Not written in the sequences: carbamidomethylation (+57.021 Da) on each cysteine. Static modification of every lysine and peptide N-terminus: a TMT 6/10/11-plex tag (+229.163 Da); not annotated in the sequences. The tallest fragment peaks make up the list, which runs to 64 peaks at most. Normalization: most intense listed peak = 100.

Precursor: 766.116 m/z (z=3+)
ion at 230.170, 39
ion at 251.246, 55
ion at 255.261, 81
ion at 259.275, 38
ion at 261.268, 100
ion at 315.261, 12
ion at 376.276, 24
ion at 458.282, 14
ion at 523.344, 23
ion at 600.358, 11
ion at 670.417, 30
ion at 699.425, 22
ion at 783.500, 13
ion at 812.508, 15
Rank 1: IDAAVIRDDTTILFFK [99%]
Modified residues: only the fixed ones
Formula: C101[13C]8H176N22[15N]2O29
Theoretical neutral mass: 2295.3244 Da
Matched intensity: 43%
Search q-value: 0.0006
Order not shown by the fragments: I1-D2, R7-I12
Matched peaks:
mz,ion
230.17,intact tag
670.42,y3
376.28,y1
523.34,y2
699.43,b5
812.51,b6
458.28,b2
783.50,y4
315.26,a1
600.36,b4

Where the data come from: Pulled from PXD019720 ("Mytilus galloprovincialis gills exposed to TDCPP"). The material is from Mytilus galloprovincialis. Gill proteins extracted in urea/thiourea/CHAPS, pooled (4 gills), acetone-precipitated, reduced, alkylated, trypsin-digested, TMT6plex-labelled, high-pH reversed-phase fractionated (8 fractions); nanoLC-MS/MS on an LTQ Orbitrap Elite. Peptides were produced with trypsin as the protease. Spectra from LTQ Orbitrap Elite.